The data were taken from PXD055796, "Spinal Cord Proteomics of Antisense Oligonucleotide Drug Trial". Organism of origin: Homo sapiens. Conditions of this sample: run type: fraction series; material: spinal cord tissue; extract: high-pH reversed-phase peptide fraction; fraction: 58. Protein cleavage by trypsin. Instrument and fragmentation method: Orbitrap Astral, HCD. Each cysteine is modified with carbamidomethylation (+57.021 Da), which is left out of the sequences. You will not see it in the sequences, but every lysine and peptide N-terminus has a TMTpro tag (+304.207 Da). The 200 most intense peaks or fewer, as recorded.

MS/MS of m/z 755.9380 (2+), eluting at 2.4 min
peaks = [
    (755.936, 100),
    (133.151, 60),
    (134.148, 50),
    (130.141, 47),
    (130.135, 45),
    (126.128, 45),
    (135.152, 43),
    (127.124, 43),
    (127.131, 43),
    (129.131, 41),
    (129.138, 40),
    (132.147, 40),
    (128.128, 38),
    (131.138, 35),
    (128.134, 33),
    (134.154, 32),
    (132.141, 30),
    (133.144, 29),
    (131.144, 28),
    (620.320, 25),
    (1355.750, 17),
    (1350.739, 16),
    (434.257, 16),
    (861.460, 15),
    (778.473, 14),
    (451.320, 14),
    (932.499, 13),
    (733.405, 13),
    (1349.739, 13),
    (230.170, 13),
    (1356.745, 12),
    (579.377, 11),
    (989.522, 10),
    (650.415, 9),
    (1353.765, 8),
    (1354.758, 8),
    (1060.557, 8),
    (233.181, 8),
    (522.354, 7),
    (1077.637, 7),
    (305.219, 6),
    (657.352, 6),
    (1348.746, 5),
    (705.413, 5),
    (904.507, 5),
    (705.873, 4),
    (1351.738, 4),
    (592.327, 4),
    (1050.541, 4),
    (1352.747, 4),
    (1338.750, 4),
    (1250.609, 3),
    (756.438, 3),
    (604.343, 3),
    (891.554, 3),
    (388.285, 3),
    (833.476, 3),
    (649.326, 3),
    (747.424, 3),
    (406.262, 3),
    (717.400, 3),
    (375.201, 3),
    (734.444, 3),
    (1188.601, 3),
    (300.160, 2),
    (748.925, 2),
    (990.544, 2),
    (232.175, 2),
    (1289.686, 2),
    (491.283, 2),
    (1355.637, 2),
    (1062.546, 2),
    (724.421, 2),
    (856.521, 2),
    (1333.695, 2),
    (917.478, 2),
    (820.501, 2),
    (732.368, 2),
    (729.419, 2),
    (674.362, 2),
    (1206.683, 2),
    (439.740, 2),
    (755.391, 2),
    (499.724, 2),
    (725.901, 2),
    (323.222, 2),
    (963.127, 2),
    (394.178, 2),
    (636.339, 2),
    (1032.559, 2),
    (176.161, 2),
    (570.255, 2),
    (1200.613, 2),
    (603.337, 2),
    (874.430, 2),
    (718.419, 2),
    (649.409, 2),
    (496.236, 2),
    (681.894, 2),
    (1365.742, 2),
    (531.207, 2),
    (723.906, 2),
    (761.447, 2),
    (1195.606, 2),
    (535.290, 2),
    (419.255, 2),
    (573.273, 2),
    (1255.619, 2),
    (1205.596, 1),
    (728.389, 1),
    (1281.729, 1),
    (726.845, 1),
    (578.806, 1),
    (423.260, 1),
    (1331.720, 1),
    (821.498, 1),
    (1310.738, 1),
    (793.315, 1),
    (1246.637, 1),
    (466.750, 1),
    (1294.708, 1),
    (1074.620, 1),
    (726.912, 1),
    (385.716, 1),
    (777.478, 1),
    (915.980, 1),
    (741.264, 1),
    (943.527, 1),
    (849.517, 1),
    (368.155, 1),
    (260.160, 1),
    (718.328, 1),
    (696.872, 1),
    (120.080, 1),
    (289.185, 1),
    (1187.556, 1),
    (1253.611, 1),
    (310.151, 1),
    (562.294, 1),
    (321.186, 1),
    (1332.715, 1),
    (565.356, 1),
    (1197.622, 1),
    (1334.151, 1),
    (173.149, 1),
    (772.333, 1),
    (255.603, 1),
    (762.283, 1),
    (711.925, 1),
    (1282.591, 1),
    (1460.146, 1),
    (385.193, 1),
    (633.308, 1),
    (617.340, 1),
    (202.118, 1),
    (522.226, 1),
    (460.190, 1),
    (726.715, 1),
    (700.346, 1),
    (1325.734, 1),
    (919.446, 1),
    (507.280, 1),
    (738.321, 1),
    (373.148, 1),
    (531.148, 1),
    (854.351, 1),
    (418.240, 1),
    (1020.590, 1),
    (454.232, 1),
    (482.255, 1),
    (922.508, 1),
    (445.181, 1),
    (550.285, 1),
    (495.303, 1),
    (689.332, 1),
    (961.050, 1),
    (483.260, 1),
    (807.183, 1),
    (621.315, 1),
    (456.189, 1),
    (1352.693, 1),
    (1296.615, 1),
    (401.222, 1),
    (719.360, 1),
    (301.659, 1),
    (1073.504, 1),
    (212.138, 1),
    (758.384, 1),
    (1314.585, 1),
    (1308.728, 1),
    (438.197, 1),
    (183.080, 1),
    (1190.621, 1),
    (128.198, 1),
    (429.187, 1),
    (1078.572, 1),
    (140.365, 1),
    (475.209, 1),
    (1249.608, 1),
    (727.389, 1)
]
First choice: EGEIQAGAK
ID confidence: 99%
Alternatives: none
Monoisotopic mass: 1509.8648 Da
Precursor error: -2.2 ppm
Explained intensity: 75%
Bonds covered: 8 of 8
Protein match: Cytoplasmic dynein 1 intermediate chain 2 (DYNC1I2, Q13409)
Species: Homo sapiens
Measured neutral mass: 1509.861 Da
Residues the ladder does not order: none
Peaks accounted for:
prec++	755.936
tag reporter	133.151
tag reporter	134.148
tag reporter	130.141
tag reporter	130.135
tag reporter	126.128
tag reporter	135.152
tag reporter	127.124
tag reporter	127.131
tag reporter	129.131
tag reporter	129.138
tag reporter	132.147
tag reporter	128.128
tag reporter	131.138
tag reporter	128.134
tag reporter	134.154
tag reporter	132.141
tag reporter	133.144
tag reporter	131.144
b3	620.320
b1	434.257
b5	861.460
y5	778.473
y1	451.320
b6	932.499
b4	733.405
y3	579.377
b7	989.522
y4	650.415
b8	1060.557
y2	522.354
a4	705.413
a6	904.507
a3	592.327
prec++ iso1	756.438
y6	891.554
prec-NH3++	747.424
a1	406.262
b2	491.283
a8	1032.559
y5-NH3	761.447
y7	1020.590